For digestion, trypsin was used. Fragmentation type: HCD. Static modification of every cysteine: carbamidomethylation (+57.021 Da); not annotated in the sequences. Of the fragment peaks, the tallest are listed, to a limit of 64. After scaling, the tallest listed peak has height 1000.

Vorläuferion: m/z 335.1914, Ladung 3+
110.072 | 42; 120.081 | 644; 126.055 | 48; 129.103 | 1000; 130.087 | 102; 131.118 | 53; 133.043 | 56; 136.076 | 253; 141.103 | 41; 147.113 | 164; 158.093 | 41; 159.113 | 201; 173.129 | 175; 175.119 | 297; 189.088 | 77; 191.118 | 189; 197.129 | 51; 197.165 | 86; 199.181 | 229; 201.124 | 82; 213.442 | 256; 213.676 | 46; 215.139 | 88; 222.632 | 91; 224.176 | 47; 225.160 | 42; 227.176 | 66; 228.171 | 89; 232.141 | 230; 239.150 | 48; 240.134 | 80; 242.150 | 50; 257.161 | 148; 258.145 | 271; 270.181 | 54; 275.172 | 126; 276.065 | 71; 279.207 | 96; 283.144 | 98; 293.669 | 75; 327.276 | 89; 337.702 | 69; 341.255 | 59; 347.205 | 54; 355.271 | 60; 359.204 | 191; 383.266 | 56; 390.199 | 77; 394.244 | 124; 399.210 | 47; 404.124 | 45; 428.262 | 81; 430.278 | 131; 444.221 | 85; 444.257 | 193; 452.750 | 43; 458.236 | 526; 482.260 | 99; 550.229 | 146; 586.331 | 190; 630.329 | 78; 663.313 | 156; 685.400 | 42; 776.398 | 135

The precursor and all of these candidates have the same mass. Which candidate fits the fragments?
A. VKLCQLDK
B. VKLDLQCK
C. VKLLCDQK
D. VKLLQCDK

C, that is, VKLLCDQK. Matching the b and y ions to the spectrum gives 6 for A, 6 for B, 9 for C and 7 for D.

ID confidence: 0.99
Fragment annotation:
129.10	y_1-H2O
130.09	y_1-NH3
133.04	immonium C(cam)
147.11	y_1
228.17	b_2
257.16	y_2-H2O
258.15	y_2-NH3
275.17	y_2
341.26	b_3
390.20	y_3
452.75	y_7++
550.23	y_4
663.31	y_5
776.40	y_6